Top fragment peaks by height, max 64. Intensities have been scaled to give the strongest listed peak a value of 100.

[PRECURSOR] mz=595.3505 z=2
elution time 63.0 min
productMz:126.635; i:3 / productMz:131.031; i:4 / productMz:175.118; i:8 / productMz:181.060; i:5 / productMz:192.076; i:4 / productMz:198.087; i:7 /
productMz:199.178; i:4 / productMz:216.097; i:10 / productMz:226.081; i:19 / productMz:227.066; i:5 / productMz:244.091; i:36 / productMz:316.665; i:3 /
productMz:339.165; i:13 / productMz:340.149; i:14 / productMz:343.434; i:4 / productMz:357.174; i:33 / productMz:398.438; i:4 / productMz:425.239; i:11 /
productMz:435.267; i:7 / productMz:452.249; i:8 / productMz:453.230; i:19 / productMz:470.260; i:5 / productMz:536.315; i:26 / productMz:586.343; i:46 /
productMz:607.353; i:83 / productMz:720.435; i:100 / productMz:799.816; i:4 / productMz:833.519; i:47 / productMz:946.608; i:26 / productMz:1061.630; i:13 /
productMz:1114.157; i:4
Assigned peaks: y6 (720.435); y5 (607.353); y7 (833.519); p-H2O++ (586.343); b2 (244.091); b3 (357.174); y8 (946.608); y4 (536.315); b2-H2O (226.081); b4-NH3 (453.230); b3-NH3 (340.149); y9 (1061.630); b3-H2O (339.165); a2 (216.097); y1 (175.118); b4-H2O (452.249); y3 (435.267); b2-NH3 (227.066); b4 (470.260)
Peptide: QDLLLATLFR
Match confidence: 0.99
Modified residues: none
Calculated monoisotopic mass: 1188.6867 Da
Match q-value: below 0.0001
Protein match: DAF-15 (daf-15, Q68TI8)
Position in protein: 397-406
Order taken from the database: L8-F9

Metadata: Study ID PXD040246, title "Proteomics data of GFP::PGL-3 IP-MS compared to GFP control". Source species: Caenorhabditis elegans. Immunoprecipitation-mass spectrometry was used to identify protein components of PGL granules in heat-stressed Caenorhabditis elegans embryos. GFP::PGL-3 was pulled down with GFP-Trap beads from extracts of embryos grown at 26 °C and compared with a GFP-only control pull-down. The sample: material: embryos; treatment: heat stress (26 °C); extract: GFP-Trap immunoprecipitation. Digestion was done with trypsin. The fragmentation method was HCD, and the measurements were made on Orbitrap Exploris 480.